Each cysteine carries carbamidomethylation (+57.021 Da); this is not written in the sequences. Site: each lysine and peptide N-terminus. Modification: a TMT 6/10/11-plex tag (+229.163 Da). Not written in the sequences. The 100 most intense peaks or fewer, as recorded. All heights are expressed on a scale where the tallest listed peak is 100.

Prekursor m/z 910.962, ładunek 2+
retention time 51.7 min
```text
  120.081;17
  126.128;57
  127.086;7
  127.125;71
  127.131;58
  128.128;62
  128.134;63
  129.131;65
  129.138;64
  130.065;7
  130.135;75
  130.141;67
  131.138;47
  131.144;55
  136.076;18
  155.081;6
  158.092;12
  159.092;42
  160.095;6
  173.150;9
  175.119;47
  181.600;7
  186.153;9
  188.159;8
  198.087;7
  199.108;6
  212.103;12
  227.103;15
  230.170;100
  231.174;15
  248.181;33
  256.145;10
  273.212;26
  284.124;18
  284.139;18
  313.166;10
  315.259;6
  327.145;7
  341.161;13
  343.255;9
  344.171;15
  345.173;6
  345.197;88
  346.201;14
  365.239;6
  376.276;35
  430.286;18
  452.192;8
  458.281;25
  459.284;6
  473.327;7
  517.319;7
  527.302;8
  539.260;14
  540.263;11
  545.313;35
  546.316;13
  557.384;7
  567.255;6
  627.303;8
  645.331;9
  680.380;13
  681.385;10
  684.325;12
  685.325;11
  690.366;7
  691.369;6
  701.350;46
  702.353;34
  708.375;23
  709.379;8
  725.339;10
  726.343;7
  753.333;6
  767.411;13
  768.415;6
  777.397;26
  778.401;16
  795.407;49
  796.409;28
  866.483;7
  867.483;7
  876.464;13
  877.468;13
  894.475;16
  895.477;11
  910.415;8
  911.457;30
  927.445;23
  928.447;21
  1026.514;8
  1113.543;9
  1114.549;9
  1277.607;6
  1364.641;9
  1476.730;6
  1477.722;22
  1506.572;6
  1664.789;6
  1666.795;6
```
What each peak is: 126.128 reporter ion | 127.086 internal GP-CO | 127.125 reporter ion | 127.131 reporter ion | 128.128 reporter ion | 128.134 reporter ion | 129.131 reporter ion | 129.138 reporter ion | 130.135 reporter ion | 130.141 reporter ion | 131.138 reporter ion | 131.144 reporter ion | 136.076 immonium Y | 155.081 internal GP | 158.092 y1-NH3 | 159.092 immonium W | 160.095 immonium W iso1 | 175.119 y1 | 199.108 internal PE-CO | 227.103 internal PE | 230.170 tag ion | 231.174 tag ion iso1 | 256.145 internal PW-CO | 284.124 internal PEG | 284.139 internal PW | 341.161 internal GPW | 344.171 y2-NH3 | 345.173 y2-NH3 iso1 | 345.197 b1 | 346.201 b1 iso1 | 430.286 a2 | 458.281 b2 | 459.284 b2 iso1 | 517.319 a3 | 527.302 b3-H2O | 545.313 b3 | 546.316 b3 iso1 | 567.255 internal PEGPW | 627.303 y4-NH3 | 680.380 a4 | 681.385 a4 iso1 | 684.325 y5-NH3 | 690.366 b4-H2O | 691.369 b4-H2O iso1 | 701.350 y5 | 702.353 y5 iso1 | 708.375 b4 | 709.379 b4 iso1 | 753.333 internal PEGPWW | 767.411 a5 | 768.415 a5 iso1 | 777.397 b5-H2O | 778.401 b5-H2O iso1 | 795.407 b5 | 796.409 b5 iso1 | 866.483 a6 | 876.464 b6-H2O | 877.468 b6-H2O iso1 | 894.475 b6 | 895.477 b6 iso1 | 927.445 y7 | 928.447 y7 iso1 | 1026.514 y8 | 1113.543 y9 | 1114.549 y9 iso1 | 1476.730 y12
ID: DLSYSVPEGPWWR [0.99]
Modifications: only the fixed ones
Formula: C83[13C]4H122N19[15N]O23
Calculated mass: 1819.9096 Da
Intensity explained: 81%
Backbone bonds with an ion: 8 of 12
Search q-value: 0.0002
Order taken from the database: P7-E8, G9-W12

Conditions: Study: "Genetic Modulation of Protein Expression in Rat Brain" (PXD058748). Sample from Rattus norvegicus. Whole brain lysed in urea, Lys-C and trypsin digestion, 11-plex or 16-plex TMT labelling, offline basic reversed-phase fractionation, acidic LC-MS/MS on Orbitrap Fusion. Recorded for this sample: material: whole brain. Digestion was done with trypsin. Run on Orbitrap Fusion, fragmented with HCD.